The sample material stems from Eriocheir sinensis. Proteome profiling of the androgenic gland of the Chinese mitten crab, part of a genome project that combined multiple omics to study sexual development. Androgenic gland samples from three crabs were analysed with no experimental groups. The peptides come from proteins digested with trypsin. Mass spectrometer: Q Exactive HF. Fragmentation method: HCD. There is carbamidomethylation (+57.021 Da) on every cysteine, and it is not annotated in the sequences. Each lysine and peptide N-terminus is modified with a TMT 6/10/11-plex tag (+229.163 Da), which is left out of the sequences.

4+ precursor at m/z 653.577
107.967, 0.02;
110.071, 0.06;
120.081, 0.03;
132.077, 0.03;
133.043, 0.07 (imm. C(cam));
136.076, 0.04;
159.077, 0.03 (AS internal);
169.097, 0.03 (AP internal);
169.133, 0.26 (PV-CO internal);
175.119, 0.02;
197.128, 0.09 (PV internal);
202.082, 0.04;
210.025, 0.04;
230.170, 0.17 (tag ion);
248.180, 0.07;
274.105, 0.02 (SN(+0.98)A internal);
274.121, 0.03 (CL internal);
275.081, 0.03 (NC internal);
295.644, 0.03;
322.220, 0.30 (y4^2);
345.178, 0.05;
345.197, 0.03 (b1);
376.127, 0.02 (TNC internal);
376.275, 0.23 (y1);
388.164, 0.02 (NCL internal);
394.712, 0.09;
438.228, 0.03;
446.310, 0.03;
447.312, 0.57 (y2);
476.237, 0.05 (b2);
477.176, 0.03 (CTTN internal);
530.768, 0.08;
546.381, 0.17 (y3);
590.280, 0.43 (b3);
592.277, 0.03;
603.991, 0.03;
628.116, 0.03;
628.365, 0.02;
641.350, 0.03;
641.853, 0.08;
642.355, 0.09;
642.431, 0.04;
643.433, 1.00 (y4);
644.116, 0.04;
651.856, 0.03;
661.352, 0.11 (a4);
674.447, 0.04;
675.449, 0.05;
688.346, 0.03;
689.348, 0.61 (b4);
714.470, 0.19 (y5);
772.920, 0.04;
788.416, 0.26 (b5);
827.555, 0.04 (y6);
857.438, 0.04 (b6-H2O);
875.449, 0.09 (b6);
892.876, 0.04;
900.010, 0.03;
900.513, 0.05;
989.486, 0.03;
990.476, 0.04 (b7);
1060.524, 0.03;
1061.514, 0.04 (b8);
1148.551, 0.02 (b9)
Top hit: DMNVVSN(+0.98)ASCTTNCLAPVAK
P(correct): 0.50
Also possible: DMNVVSNASCTTN(+0.98)CLAPVAK (confidence 0.40)
Protein: Glyceraldehyde-3-phosphate dehydrogenase (D7RF64)